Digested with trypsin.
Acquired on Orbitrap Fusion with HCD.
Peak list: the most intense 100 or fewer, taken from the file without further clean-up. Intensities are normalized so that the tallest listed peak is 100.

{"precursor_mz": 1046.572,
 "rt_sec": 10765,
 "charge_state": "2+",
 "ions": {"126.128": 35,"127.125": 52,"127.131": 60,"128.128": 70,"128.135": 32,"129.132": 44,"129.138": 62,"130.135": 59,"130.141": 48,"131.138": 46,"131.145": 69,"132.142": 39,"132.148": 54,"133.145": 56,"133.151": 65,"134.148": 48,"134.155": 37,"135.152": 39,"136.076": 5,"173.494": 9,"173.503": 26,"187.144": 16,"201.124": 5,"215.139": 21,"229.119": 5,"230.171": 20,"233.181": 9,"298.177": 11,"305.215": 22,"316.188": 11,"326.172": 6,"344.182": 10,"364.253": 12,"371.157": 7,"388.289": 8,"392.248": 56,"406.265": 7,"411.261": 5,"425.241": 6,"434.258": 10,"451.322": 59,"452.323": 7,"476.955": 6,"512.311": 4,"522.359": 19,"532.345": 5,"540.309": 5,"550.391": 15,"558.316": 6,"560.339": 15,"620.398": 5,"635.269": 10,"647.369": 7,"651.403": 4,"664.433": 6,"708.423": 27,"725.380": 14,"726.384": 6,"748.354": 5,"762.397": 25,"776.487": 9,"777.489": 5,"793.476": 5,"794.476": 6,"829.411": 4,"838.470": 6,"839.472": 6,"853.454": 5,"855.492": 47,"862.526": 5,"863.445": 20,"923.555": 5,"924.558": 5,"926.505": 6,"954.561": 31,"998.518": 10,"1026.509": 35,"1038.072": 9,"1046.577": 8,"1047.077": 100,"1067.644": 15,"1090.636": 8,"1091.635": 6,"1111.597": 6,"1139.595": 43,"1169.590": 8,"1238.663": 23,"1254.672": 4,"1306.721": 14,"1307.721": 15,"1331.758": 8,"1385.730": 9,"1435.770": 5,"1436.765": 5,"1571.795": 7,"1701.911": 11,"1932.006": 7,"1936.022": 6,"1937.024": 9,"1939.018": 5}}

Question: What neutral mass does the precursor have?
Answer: That works out to 2091.129 Da: (m/z − 1.00728) × 2.

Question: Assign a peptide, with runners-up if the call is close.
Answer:
1) TITLEVEPSDTIENVK[TMTpro], probability 99%

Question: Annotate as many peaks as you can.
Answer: 451.322 -> y1; 550.391 -> y2; 664.433 -> y3; 793.476 -> y4; 1306.721 -> y9; 1435.770 -> y10; 215.139 -> b2; 316.188 -> b3; 558.316 -> b5; 298.177 -> b3-18; 411.261 -> b4-18; 540.309 -> b5-18; 187.144 -> a2; 1046.577 -> prec^2; 305.215 -> tag ion; 126.128 -> tag reporter; 127.125 -> tag reporter; 127.131 -> tag reporter; 128.128 -> tag reporter; 128.135 -> tag reporter; 129.132 -> tag reporter; 129.138 -> tag reporter; 130.135 -> tag reporter; 130.141 -> tag reporter; 131.138 -> tag reporter; 131.145 -> tag reporter; 132.142 -> tag reporter; 132.148 -> tag reporter; 133.145 -> tag reporter; 133.151 -> tag reporter; 134.148 -> tag reporter; 134.155 -> tag reporter; 135.152 -> tag reporter; 452.323 -> y1 13C; 1307.721 -> y9 13C; 1436.765 -> y10 13C

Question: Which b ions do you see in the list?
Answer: b2, b3 and b5.

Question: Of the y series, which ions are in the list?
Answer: y1, y2, y3, y4, y9 and y10.